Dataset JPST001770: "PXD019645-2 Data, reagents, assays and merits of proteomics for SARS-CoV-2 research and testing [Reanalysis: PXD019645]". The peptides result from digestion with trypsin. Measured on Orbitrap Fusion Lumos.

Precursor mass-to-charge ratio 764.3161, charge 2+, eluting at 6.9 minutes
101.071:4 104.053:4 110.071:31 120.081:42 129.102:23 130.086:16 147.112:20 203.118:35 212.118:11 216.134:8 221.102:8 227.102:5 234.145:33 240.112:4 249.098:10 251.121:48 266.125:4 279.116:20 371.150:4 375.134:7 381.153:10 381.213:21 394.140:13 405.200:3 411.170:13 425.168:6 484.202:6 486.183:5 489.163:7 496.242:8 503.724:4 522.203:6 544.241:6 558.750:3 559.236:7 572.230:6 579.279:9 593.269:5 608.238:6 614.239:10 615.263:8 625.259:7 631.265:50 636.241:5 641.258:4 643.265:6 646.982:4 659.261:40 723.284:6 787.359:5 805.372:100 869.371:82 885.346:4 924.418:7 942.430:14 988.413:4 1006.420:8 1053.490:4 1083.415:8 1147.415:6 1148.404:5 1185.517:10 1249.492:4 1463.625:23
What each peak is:
y(7)-CH4SO 805.372
y(7) 869.371
a(5) 631.265
a(2) 251.121
Imm-F 120.081
b(5) 659.261
y(2) 234.145
Imm-H 110.071
y(1)-H2O 129.102
y(3) 381.213
b(2) 279.116
y(1) 147.112
y(1)-NH3 130.086
y(8)-CH4SO 942.430
b(3) 394.140
y(10)-CH4SO 1185.517
internal DQH 381.153
y(5)-CH4SO 579.279
y(4) 496.242
b(9)-CH4SO 1083.415
y(2)-H2O 216.134
y(8) 1006.420
y(9)-NH3²⁺ 559.236
internal PEM[+15.9949]D 489.163
y(10)²⁺ 625.259
internal MDQ 375.134
b(4) 522.203
b(9) 1147.415
y(5) 643.265
internal PE 227.102
Imm-Q 101.071
b(7) 885.346
y(8)²⁺ 503.724
Imm-M 104.053
y(10) 1249.492
y(8)-H2O 988.413
internal QH 266.125
b(5)-H2O 641.258
y(9)-H2O²⁺ 558.750
First choice: FMDQHPEM[+15.9949]DFSK
Assignment confidence: 0.99
Next best: none found
Elemental formula: C66H94N16O22S2
Intensity explained: 77%
Backbone bonds with an ion: 9 of 11